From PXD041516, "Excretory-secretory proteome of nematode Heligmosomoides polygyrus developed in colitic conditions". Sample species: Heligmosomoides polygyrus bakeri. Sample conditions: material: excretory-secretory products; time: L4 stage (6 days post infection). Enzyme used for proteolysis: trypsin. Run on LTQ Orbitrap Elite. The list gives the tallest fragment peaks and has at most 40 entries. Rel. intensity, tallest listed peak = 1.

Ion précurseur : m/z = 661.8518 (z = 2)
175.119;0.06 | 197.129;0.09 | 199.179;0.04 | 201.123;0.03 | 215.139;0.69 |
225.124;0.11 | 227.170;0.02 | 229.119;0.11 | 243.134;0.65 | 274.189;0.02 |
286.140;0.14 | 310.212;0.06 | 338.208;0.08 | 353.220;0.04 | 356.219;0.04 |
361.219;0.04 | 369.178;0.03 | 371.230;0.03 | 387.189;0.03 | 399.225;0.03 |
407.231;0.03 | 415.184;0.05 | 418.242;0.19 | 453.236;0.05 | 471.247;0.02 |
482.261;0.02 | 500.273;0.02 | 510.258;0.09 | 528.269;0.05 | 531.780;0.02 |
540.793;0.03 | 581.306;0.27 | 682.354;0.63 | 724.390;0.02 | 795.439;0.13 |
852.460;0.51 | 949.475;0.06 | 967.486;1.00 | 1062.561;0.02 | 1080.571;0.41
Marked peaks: 175.12 y(1) +R, 274.19 y(2) +V, 361.22 y(3) +S, 418.24 y(4) +G, 581.31 y(5) +Y, 682.35 y(6) +T, 795.44 y(7) +L, 852.46 y(8) +G, 967.49 y(9) +D, 1080.57 y(10) +I, 540.79 y(10)^2+, 243.13 b(2) +EL, 356.22 b(3) +I, 471.25 b(4) +D, 528.27 b(5) +G, 949.48 y(9)-H2O, 1062.56 y(10)-H2O, 531.78 y(10)-H2O^2+, 225.12 b(2)-H2O, 338.21 b(3)-H2O, 453.24 b(4)-H2O, 510.26 b(5)-H2O, 724.39 b(7)-H2O, 215.14 a(2), 500.27 a(5), 201.12 internal ID-CO, 229.12 internal ID, 286.14 internal IDG, 387.19 internal DGLT, 399.23 internal LIDG
Best hit: ELIDGLTYGSVR [99%]
Elemental formula: C58H95N15O20; Calculated mass: 1321.6878 Da; Share of listed intensity explained: 93%; Cleavages seen: 10 of 11; From protein: Lysozyme-2 (lys-2, G3C8W2); Protein positions: 105-116; Observed mass: 1321.689 Da